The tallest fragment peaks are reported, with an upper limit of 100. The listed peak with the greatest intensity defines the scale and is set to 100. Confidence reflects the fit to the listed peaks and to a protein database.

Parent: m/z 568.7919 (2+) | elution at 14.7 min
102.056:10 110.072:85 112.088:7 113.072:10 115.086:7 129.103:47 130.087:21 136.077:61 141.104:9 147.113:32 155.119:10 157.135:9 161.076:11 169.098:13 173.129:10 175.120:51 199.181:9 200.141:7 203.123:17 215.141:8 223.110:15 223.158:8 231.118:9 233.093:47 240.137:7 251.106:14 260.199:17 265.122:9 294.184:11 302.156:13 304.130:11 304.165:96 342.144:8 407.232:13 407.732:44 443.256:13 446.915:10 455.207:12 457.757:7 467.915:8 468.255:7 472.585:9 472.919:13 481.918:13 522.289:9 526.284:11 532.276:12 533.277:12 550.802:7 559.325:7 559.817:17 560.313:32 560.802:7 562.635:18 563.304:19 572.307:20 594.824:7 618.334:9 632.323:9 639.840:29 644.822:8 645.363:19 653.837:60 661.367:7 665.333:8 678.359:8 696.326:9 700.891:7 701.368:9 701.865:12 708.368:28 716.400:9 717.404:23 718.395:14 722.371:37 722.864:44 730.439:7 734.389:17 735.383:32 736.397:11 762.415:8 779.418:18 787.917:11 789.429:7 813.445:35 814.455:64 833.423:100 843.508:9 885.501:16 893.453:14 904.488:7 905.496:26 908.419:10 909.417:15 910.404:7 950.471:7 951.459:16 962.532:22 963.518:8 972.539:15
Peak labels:
102.06: immonium E
112.09: immonium R-17
175.12: y1
304.17: y2
342.14: b3-17
665.33: y5
701.37: b6-17
718.40: b6
833.42: b7
893.45: y7
Best match: SRDIVFDER (secure)
PTMs: none
Precursor mass error: +6.2 ppm
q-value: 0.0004
Protein match: Sulphite reductase, subunit A (DEACI_4025, A0A8S0WIA2)
Location: 49-57
Species: Acididesulfobacillus acetoxydans

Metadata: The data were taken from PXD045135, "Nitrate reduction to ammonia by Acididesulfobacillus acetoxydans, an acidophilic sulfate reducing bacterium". The specimen is from Acididesulfobacillus acetoxydans. Conditions of this sample: strain: DSM 29876; material: cells; medium: anoxic basal medium with glycerol and yeast extract; time: mid-exponential phase; treatment: nitrate as electron acceptor (20 mM nitrate). Digest: trypsin. Fragmentation by HCD; spectra measured on Orbitrap Exploris 480.